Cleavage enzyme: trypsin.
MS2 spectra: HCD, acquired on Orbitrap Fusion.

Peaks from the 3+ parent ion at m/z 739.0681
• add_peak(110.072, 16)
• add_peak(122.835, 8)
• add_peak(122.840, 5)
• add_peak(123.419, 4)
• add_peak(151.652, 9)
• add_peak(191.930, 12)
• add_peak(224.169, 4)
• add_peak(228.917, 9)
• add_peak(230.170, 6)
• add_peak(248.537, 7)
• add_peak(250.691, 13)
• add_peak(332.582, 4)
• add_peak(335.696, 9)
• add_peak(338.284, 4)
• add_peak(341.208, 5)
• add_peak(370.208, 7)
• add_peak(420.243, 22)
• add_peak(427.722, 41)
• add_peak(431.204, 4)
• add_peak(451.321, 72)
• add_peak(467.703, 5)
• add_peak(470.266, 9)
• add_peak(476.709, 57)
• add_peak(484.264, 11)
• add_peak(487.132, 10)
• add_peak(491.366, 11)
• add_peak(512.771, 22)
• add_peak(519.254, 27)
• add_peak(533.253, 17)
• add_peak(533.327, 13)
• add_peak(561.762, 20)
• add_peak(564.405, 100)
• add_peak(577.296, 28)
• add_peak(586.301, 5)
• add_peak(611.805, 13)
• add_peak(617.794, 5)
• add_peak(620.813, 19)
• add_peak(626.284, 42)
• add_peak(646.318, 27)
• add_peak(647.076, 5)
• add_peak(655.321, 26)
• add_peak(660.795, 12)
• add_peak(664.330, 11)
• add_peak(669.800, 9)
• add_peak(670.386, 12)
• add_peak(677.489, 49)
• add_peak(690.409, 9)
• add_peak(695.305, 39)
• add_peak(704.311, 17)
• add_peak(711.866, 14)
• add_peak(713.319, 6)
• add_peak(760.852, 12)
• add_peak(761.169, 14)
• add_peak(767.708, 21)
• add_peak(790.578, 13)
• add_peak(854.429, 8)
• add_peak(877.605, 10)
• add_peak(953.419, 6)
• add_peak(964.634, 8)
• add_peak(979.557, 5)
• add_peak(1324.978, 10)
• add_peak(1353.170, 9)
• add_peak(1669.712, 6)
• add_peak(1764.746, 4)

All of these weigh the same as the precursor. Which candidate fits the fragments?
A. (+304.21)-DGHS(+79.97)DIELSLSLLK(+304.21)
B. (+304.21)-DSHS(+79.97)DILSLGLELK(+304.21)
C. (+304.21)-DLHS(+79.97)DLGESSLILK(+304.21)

Choice C, (+304.21)-DLHS(+79.97)DLGESSLILK(+304.21).

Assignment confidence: 99%
Marked peaks:
| m/z | ion |
|---|---|
| 451.321 | y1 |
| 564.405 | y2 |
| 677.489 | y3 |
| 790.578 | y4 |
| 877.605 | y5 |
| 964.634 | y6 |
| 420.243 | b1 |
| 533.327 | b2 |
| 670.386 | b3 |
| 335.696 | b3^2+ |
| 476.709 | b5^2+ |
| 533.253 | b6^2+ |
| 561.762 | b7^2+ |
| 626.284 | b8^2+ |
| 669.800 | b9^2+ |
| 713.319 | b10^2+ |
| 370.208 | b4-98^2+ |
| 854.429 | b5-98 |
| 427.722 | b5-98^2+ |
| 467.703 | b5-18^2+ |
| 484.264 | b6-98^2+ |
| 512.771 | b7-98^2+ |
| 577.296 | b8-98^2+ |
| 620.813 | b9-98^2+ |
| 660.795 | b9-18^2+ |
| 664.330 | b10-98^2+ |
| 704.311 | b10-18^2+ |
| 760.852 | b11-18^2+ |
| 110.072 | imm. H |